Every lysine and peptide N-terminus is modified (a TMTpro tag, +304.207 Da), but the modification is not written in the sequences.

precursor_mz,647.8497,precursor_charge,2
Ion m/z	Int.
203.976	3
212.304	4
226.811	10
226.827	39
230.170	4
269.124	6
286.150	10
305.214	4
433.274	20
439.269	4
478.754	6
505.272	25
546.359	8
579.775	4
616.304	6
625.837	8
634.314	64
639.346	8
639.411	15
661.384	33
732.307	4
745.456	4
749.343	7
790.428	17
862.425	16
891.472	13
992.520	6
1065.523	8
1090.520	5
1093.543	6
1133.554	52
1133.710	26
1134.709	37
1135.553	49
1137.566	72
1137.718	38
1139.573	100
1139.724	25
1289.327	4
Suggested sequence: QLDQ(+0.98)TTQR
Conf.: very high
Formula: C47[13C]7H92N14[15N]2O20; Calculated monoisotopic mass: 1293.6849 Da; Share of listed intensity explained: 30%; Backbone bonds with an ion: 6 of 7; Observed mass: 1293.685 Da
Ion assignments:
y(4): 505.27
y(5): 634.31
y(6): 749.34
y(7): 862.43
b(1): 433.27
b(2): 546.36
b(3): 661.38
b(4): 790.43
b(5): 891.47
b(6): 992.52
y(2)-17: 286.15
y(5)-18: 616.30
tag ion: 305.21

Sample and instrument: Digestion enzyme: trypsin. Note that the instrument was Orbitrap Fusion Lumos.